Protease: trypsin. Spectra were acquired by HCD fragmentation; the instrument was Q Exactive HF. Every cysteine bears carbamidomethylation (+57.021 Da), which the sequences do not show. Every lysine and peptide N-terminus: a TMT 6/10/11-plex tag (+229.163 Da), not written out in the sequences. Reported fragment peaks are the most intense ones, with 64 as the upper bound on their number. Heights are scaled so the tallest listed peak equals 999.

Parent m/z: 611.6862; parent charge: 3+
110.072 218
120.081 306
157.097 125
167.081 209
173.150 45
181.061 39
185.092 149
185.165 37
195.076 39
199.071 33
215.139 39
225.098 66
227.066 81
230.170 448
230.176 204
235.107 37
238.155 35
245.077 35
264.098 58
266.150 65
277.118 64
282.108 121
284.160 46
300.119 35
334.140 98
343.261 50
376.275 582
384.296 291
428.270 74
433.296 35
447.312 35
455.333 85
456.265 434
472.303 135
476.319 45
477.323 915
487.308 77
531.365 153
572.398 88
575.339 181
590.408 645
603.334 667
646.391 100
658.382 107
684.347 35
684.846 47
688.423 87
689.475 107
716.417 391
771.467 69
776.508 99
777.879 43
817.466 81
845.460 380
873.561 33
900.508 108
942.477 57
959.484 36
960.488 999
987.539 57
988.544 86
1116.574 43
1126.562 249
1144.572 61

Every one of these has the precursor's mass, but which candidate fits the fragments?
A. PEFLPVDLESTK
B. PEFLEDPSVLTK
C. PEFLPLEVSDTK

B
b and y ions matched to peaks: 5 for A, 12 for B and 5 for C.

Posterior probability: 99%
Fragment matches: imm F at 120.08 | PS-CO internal at 157.10 | PS-H2O internal at 167.08 | PS internal at 185.09 | LT internal at 215.14 | ED-H2O internal at 227.07 | whole tag at 230.17 | ED internal at 245.08 | PSV-H2O internal at 266.15 | EF internal at 277.12 | DPS-H2O internal at 282.11 | PSV internal at 284.16 | DPS internal at 300.12 | y1 at 376.28 | a2 at 428.27 | b2 at 456.27 | y2 at 477.32 | y3-H2O at 572.40 | a3 at 575.34 | y3 at 590.41 | b3 at 603.33 | a4 at 688.42 | y4 at 689.48 | b4 at 716.42 | y5 at 776.51 | a5 at 817.47 | b5 at 845.46 | y6 at 873.56 | b6-H2O at 942.48 | b6 at 960.49 | a8 at 1116.57 | b8-H2O at 1126.56 | b8 at 1144.57